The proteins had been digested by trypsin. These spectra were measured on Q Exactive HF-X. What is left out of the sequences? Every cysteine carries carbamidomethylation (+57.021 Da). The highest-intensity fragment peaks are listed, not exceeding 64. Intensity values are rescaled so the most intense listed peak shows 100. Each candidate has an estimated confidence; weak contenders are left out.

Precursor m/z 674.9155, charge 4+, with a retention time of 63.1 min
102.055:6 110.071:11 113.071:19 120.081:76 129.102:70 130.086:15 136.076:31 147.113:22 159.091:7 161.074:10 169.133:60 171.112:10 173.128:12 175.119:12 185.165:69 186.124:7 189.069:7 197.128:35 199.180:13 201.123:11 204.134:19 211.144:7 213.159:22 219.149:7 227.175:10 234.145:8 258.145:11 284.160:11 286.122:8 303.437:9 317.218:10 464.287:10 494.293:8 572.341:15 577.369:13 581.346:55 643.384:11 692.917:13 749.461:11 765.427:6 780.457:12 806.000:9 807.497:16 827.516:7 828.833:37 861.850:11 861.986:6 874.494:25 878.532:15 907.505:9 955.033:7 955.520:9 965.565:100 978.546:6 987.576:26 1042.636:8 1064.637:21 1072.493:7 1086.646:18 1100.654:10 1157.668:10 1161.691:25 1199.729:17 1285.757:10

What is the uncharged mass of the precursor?
2695.633 Da, the result of (m/z minus 1.00728) times 4.

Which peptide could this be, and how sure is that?
IVFNRPFLVLIVKN(deam)SKHILFLGK
P(correct): 0.98

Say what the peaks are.
147.113 (y1), 204.134 (y2), 317.218 (y3), 464.287 (y4), 577.369 (y5), 827.516 (y7), 1042.636 (y9), 1157.668 (y10), 1285.757 (y11), 643.384 (y11^2), 692.917 (y12^2), 749.461 (y13^2), 806.000 (y14^2), 828.833 (y21^3), 861.850 (y22^3), 213.159 (b2), 874.494 (b7), 987.576 (b8), 494.293 (b8^2), 1086.646 (b9), 1199.729 (b10), 581.346 (b15^3), 129.102 (y1-H2O), 130.086 (y1-NH3), 186.124 (y2-H2O), 185.165 (a2), 171.112 (int. LG), 199.180 (int. LI-CO), 227.175 (int. LI), 110.071 (imm(H)), 120.081 (imm(F))

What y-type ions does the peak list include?
y1, y2, y3, y4, y5, y7, y9, y10, y11, y12, y13, y14, y21 and y22.

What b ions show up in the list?
b2, b7, b8, b9, b10 and b15.

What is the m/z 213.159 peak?
It is b2 at m/z 213.159: the first 2 residues (IV), charge 1+.

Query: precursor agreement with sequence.
The calculated m/z is 674.9149, so the error is +0.9 ppm.